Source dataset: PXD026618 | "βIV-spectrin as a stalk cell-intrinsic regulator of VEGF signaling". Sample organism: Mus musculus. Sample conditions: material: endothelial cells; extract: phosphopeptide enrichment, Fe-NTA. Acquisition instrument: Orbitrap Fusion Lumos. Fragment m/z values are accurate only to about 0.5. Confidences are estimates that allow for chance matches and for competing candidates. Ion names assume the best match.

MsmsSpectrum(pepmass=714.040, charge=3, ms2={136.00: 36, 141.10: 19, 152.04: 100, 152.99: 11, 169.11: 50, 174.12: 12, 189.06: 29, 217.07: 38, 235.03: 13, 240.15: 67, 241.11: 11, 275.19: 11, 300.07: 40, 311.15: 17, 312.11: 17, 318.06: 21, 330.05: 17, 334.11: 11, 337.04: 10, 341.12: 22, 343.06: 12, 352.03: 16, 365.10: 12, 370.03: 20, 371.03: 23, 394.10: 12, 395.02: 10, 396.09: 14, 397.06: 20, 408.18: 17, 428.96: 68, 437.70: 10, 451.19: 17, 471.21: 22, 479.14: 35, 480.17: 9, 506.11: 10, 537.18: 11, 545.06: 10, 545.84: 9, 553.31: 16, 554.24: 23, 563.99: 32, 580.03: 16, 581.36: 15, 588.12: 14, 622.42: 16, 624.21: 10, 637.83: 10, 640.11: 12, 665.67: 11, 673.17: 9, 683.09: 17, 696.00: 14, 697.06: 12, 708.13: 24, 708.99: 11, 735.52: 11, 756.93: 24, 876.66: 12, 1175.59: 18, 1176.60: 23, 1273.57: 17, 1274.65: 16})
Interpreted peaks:
275.19: y2 +KK
471.21: y4 +PV
553.31: y9^2
1176.60: y10 +A
1273.57: y11 +P
637.83: y11^2
756.93: y14^2 +PAA
876.66: y17^2 +PAA
217.07: b2 +SE
318.06: b3 +T
554.24: y5-H3PO4
300.07: b3-H2O
371.03: b4-H2O
189.06: a2
1274.65: y11 13C
Proposed sequence: SETAPAAPAAPAPVEKT(+79.97)PVKK (99%)
PTMs: phosphorylation on T17 | Chemical formula: C92H155N24O32P | Calculated mass: 2139.0977 Da | From protein: Histone H1.3 (H1-3, P43277) | Position in protein: 2-22 | Stretches of unproven order: S1-E2, P5-A7, P8-A10, P13-T17, P18-V19